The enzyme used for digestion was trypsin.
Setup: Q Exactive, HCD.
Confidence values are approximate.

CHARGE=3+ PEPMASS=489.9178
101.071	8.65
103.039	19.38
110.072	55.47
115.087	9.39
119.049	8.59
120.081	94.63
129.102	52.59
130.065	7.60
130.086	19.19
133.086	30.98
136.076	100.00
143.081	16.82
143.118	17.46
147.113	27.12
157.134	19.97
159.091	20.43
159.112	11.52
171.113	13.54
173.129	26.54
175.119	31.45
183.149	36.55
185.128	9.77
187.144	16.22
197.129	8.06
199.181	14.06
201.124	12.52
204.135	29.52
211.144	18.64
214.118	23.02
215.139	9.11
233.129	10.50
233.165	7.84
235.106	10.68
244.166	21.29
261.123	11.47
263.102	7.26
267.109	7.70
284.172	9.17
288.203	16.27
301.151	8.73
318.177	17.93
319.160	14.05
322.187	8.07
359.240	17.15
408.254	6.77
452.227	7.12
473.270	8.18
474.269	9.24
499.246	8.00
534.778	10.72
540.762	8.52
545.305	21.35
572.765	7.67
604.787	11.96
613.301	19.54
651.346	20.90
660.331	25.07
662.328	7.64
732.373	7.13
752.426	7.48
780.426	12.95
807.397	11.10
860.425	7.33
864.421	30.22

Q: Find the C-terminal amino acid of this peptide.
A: Lysine, symbol K.

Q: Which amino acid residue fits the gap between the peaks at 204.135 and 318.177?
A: For a gap of 114.042, the match is asparagine (N), with residue mass 114.043.

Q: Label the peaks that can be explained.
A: 147.113 [y1 +K], 204.135 [y2 +G], 318.177 [y3 +N], 732.373 [y6 +DWL], 860.425 [y7 +Q], 499.246 [y8++ +H], 572.765 [y9++ +M(+15.99)], 452.227 [y11+++ +PI], 211.144 [b2 +LP], 129.102 [y1-H2O], 130.086 [y1-NH3], 301.151 [y3-NH3], 540.762 [y9-CH4SO++], 183.149 [a2], 101.071 [imm. Q], 110.072 [imm. H], 159.091 [imm. W]

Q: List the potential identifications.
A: LPIM(+15.99)HQDWLNGK
Chance of being right: 98%
Competing matches: none found